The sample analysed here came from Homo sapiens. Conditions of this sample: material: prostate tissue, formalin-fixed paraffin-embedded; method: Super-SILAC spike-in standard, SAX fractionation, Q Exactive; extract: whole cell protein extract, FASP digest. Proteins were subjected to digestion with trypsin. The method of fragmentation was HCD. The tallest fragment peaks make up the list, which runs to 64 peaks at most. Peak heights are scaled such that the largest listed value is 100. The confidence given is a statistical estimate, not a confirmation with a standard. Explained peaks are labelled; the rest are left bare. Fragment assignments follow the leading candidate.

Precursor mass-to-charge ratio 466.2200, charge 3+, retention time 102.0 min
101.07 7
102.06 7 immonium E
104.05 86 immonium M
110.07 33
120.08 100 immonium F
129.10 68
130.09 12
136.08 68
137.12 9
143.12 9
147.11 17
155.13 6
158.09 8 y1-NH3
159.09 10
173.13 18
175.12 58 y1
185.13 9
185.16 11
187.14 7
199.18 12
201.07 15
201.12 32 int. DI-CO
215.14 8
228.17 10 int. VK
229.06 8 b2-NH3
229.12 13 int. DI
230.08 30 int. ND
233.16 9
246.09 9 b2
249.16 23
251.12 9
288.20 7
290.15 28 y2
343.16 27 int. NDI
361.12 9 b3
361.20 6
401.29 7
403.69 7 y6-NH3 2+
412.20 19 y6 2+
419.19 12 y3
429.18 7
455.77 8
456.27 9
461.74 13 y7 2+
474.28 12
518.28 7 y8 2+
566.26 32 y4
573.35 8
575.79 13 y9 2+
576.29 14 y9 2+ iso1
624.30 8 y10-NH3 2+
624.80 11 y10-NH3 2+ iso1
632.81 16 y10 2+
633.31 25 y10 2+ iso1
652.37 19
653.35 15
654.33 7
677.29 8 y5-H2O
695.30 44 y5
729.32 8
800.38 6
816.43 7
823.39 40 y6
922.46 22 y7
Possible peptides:
  MNDIVKEFEDR at M+1 (confidence 90%)
Mods: none
Chemical formula: C59H94N16O21S
Theoretical neutral mass: 1394.6500 Da
Backbone bonds with an ion: 10 of 10
Taxon: Homo sapiens
Residues whose order the peaks leave open: none